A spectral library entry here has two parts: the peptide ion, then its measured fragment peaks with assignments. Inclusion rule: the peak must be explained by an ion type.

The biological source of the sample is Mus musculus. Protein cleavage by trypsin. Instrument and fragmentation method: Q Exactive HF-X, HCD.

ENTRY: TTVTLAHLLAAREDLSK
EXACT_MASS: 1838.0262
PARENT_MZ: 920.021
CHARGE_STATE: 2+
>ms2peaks
129.102,441 <y1-H2O>;
147.113,205 <y1>;
185.092,197 <b2-H2O>;
201.124,175 <internal-TV>;
203.102,261 <b2>;
234.145,204 <y2>;
284.161,364 <b3-H2O>;
302.170,106 <b3>;
322.188,80 <internal-LAH>;
347.230,207 <y3>;
385.207,384 <b4-H2O>;
403.219,294 <b4>;
462.263,134 <y4>;
498.294,203 <b5-H2O>;
516.304,95 <b5>;
569.332,201 <b6-H2O>;
587.340,165 <b6>;
591.305,74 <y5>;
618.348,343 <y11-NH3²⁺>;
626.856,298 <y11²⁺>;
662.375,205 <y12²⁺>;
696.404,188 <a7>;
724.399,371 <b7>;
746.912,356 <b14²⁺>;
747.408,361 <y6>;
769.440,417 <y14²⁺>;
818.432,245 <y7>;
819.473,349 <b8-H2O>;
837.486,406 <b8>;
889.477,498 <y8>;
911.013,401 <prec-H2O²⁺>;
1002.558,715 <y9>;
1021.610,92 <b10>;
1092.630,50 <b11>;
1115.644,615 <y10>;
1235.677,76 <y11-NH3>;
1252.701,999 <y11>;
1323.741,640 <y12>;
1436.833,180 <y13>;
1492.807,138 <b14>;
1537.880,146 <y14>;
1605.883,63 <b15>
$$$$
Confidence in the match: 99%

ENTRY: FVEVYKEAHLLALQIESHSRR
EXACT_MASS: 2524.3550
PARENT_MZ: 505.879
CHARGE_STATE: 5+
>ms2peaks
175.119,545 <y1>;
219.149,999 <a2>;
247.144,378 <b2>;
321.675,295 <y5²⁺>;
376.188,257 <b3>;
386.197,352 <y6²⁺>;
442.738,734 <y7²⁺>;
475.253,272 <b4>;
498.254,337 <y8-NH3²⁺>;
598.827,724 <y10²⁺>;
655.369,668 <y11²⁺>;
711.912,310 <y12²⁺>;
966.496,70 <b8>
$$$$
Confidence in the match: 99%

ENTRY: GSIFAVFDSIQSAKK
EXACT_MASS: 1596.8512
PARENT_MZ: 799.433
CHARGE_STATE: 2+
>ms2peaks
120.081,651 <imm. F>;
129.102,499 <y1-H2O>;
147.113,211 <y1>;
201.124,163 <internal-SI>;
219.113,282 <internal-FA>;
240.134,791 <b3-H2O>;
258.145,453 <b3>;
377.219,115 <a4>;
405.213,128 <b4>;
433.277,209 <y4>;
448.256,177 <a5>;
458.240,306 <b5-H2O>;
476.250,201 <b5>;
557.310,116 <b6-H2O>;
561.337,147 <y5>;
561.813,92 <y10²⁺>;
597.333,86 <y11²⁺>;
670.862,167 <y12²⁺>;
674.424,56 <y6>;
761.454,268 <y7>;
876.478,368 <y8>;
1005.532,47 <y9-H2O>;
1023.547,999 <y9>;
1122.615,567 <y10>;
1193.650,473 <y11>;
1340.723,184 <y12>
$$$$
Confidence in the match: 99%